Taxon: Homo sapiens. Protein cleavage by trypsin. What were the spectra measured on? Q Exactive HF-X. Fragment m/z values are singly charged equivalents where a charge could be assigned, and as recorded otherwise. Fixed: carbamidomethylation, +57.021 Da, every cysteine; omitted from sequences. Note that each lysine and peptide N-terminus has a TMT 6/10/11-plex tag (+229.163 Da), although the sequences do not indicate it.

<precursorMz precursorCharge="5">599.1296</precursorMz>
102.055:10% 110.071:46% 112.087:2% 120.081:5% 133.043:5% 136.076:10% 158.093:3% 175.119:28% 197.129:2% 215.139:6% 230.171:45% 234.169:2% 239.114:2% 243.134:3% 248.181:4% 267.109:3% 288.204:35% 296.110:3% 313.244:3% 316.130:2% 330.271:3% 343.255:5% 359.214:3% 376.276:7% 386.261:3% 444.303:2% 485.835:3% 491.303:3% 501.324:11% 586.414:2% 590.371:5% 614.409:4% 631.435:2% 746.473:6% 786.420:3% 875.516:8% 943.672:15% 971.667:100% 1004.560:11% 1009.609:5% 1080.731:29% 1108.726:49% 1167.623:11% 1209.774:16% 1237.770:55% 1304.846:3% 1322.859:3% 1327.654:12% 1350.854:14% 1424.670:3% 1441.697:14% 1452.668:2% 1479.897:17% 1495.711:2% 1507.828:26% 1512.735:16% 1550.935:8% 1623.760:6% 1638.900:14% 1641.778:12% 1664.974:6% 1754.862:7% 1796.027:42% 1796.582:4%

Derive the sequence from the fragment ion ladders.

The precursor ion at m/z 599.1296 carries charge 5+, so its neutral mass is 2990.612 Da.

y ladder, starting at 19.018 for water plus a proton, read from the C-terminus:
y1 175.119: +156.101 = R
y ion 746.473: +571.354 = an open gap
y ion 875.516: +129.043 = E
y ion 1004.560: +129.044 = E
y ion 1167.623: +163.063 = Y
y ion 1327.654: +160.031 = C(+57.02)
y ion 1441.697: +114.043 = N
y ion 1512.735: +71.038 = A
y ion 1641.778: +129.043 = a mass that would fit E
y ion 1754.862: +113.084 = L/I
Intact peptide (MH+) less the final y ion: 1236.76 = an open gap

Reading from the N-terminal end, the b series starts at a proton (1.007):
b1 343.255: +342.248 = L/I with the terminal +229.16
b2 444.303: +101.048 = T
b3 501.324: +57.021 = G
b4 614.409: +113.085 = L/I
b5 971.667: +357.258 = K(+229.16)
b6 1108.726: +137.059 = H
b7 1237.770: +129.044 = E
b8 1350.854: +113.084 = L/I
b9 1479.897: +129.043 = a mass that would fit E
b10 1550.935: +71.038 = A
b11 1664.974: +114.039 = N

Together the steps give LTGLKHEL[gap 129.043]ANCYEE[gap 571.354]R, with each open stretch written as its mass. L = Leu or Ile.

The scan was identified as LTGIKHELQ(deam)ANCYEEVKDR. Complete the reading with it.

The gap of 129.043 is Q(deam), calculated 129.043.
The gap of 571.354 is VK(tmt)D, calculated 571.353.
The peptide's calculated mass is 2990.610 Da.

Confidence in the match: high
Identified fragments: 102.055 (imm. E), 110.071 (imm. H), 112.087 (imm. R-NH3), 133.043 (imm. C(cam)), 136.076 (imm. Y), 158.093 (y1-NH3), 175.119 (y1), 215.139 (internal EL-CO), 230.171 (tag ion), 239.114 (internal HE-CO), 243.134 (internal EL), 267.109 (internal HE), 343.255 (b1), 444.303 (b2), 501.324 (b3), 586.414 (a4), 614.409 (b4), 746.473 (y4), 875.516 (y5), 943.672 (a5), 971.667 (b5), 1004.560 (y6), 1080.731 (a6), 1108.726 (b6), 1167.623 (y7), 1209.774 (a7), 1237.770 (b7), 1322.859 (a8), 1327.654 (y8), 1350.854 (b8), 1424.670 (y9-NH3), 1441.697 (y9), 1479.897 (b9), 1495.711 (y10-NH3), 1512.735 (y10), 1550.935 (b10), 1623.760 (y11-H2O), 1641.778 (y11), 1664.974 (b11), 1754.862 (y12)